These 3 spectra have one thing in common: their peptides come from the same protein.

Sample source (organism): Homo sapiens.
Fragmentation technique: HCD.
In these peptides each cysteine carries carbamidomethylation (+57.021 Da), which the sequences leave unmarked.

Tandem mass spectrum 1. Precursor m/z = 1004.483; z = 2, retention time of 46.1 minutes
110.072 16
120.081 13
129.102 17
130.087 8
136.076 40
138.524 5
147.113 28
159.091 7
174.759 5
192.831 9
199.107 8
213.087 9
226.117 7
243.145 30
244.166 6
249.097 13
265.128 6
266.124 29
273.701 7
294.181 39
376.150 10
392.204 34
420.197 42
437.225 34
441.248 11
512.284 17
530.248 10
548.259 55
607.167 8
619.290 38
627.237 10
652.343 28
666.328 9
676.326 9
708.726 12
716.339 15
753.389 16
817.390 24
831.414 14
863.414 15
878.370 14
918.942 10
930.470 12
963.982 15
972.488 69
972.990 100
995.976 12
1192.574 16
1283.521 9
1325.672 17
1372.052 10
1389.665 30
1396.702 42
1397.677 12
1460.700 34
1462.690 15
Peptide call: GPQHQAGSDSLLTGM(+15.99)AFFK
Probability: 99%
Assignments:
  110.072 imm H
  120.081 imm F
  129.102 y1-H2O
  130.087 y1-NH3
  147.113 y1
  226.117 int PQ
  265.128 b3-H2O
  266.124 int QH
  294.181 y2
  392.204 a4
  420.197 b4
  441.248 y3
  512.284 y4
  530.248 b5-H2O
  548.259 b5
  619.290 b6
  652.343 y6-CH4SO
  716.339 y6
  753.389 y7-CH4SO
  817.390 y7
  831.414 y16-CH4SO++
  863.414 y16++
  878.370 b9
  930.470 y8
  995.976 prec-NH3++
  1325.672 y13-CH4SO
  1389.665 y13
  1396.702 y14-CH4SO
  1460.700 y14

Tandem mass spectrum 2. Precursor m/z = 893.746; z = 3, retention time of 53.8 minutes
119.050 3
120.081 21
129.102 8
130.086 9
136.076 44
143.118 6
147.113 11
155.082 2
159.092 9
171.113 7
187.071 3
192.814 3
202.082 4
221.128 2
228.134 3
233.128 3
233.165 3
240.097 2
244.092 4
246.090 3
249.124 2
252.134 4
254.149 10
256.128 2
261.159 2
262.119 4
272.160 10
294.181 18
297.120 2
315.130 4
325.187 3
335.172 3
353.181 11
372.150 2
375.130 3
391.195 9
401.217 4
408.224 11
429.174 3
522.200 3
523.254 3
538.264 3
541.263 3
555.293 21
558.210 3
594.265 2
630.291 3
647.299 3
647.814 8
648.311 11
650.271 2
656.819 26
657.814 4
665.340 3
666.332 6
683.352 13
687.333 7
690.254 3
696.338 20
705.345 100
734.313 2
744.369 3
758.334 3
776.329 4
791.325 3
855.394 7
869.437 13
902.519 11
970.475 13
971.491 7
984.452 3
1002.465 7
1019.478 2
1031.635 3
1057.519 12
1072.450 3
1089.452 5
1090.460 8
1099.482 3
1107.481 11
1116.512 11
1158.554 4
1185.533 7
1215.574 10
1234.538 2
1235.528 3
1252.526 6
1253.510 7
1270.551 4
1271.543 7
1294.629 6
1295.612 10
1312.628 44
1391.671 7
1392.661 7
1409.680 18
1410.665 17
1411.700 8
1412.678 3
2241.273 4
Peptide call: GLTFMNEQGEYPPGTSTWQFNFK
Probability: 99%
Assignments:
  120.081 imm F
  129.102 y1-H2O
  130.086 y1-NH3
  136.076 imm Y
  143.118 a2
  147.113 y1
  155.082 int PG
  159.092 imm W
  171.113 b2
  187.071 int GE
  221.128 int TF-CO
  244.092 int NE
  246.090 int MN
  249.124 int TF
  252.134 int PPG
  254.149 b3-H2O
  256.128 int PGT
  262.119 int FN
  272.160 b3
  294.181 y2
  297.120 int EQG-H2O
  315.130 int EQG
  353.181 int PPGT
  372.150 int NEQ
  391.195 y3-NH3
  401.217 b4-H2O
  408.224 y3
  429.174 int NEQG
  522.200 int FMNE
  538.264 y4-NH3
  541.263 int PPGTST
  555.293 y4
  630.291 int PGTSTW
  647.814 y11-H2O++
  648.311 y11-NH3++
  656.819 y11++
  666.332 y5-NH3
  683.352 y5
  696.338 y12-H2O++
  705.345 y12++
  776.329 b7-NH3
  869.437 y6
  970.475 y7
  1057.519 y8
  1089.452 b10-H2O
  1090.460 b10-NH3
  1107.481 b10
  1158.554 y9
  1215.574 y10
  1252.526 b11-H2O
  1253.510 b11-NH3
  1270.551 b11
  1294.629 y11-H2O
  1295.612 y11-NH3
  1312.628 y11
  1391.671 y12-H2O
  1392.661 y12-NH3
  1409.680 y12

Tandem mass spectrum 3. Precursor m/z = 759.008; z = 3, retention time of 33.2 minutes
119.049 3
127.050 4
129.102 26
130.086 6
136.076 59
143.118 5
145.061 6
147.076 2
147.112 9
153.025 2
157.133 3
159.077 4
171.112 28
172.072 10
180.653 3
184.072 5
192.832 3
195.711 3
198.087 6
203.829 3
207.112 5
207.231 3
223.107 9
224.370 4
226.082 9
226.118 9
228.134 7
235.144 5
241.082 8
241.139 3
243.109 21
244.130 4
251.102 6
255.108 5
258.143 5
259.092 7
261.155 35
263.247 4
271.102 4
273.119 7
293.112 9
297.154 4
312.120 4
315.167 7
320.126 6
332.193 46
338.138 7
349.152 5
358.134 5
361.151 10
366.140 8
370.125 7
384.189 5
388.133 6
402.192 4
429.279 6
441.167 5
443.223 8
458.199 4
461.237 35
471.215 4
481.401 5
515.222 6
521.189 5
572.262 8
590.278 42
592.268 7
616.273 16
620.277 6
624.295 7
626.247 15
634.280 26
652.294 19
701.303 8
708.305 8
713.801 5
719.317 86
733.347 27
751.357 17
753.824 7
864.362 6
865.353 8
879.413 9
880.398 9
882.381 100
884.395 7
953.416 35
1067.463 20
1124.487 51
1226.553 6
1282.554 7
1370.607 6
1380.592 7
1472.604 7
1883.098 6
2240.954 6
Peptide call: LGSGSSYVQNGTGNAYEEEANK
Probability: 99%
Assignments:
  127.050 int GS-H2O
  129.102 y1-H2O
  130.086 y1-NH3
  136.076 imm Y
  143.118 a2
  145.061 int GS
  147.112 y1
  159.077 int GT
  171.112 b2
  172.072 int NG
  223.107 int SY-CO
  228.134 int VQ
  241.082 int EE-H2O
  243.109 int QN
  244.130 y2-NH3
  251.102 int SY
  255.108 int NGT-H2O
  258.143 b3
  259.092 int EE
  261.155 y2
  273.119 int NGT
  293.112 int YE
  297.154 b4-H2O
  315.167 b4
  332.193 y3
  349.152 int NAY
  370.125 int EEE-H2O
  384.189 b5-H2O
  388.133 int EEE
  402.192 b5
  443.223 y4-H2O
  461.237 y4
  471.215 b6-H2O
  572.262 y5-H2O
  590.278 y5
  624.295 a7
  634.280 b7-H2O
  652.294 b7
  701.303 y6-H2O
  719.317 y6
  733.347 b8-H2O
  751.357 b8
  753.824 y14-H2O++
  864.362 y7-H2O
  865.353 y7-NH3
  879.413 b9
  882.381 y7
  953.416 y8
  1067.463 y9
  1124.487 y10
  1282.554 y12

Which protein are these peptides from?
CCR4-NOT transcription complex subunit 7 (CNOT7, Q9UIV1).

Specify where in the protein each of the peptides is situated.
GLTFMNEQGEYPPGTSTWQFNFK (78-100), GPQHQAGSDSLLTGMAFFK (222-240), LGSGSSYVQNGTGNAYEEEANK (262-283).

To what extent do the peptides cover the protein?
Out of 285 residues, 64; that is 22%.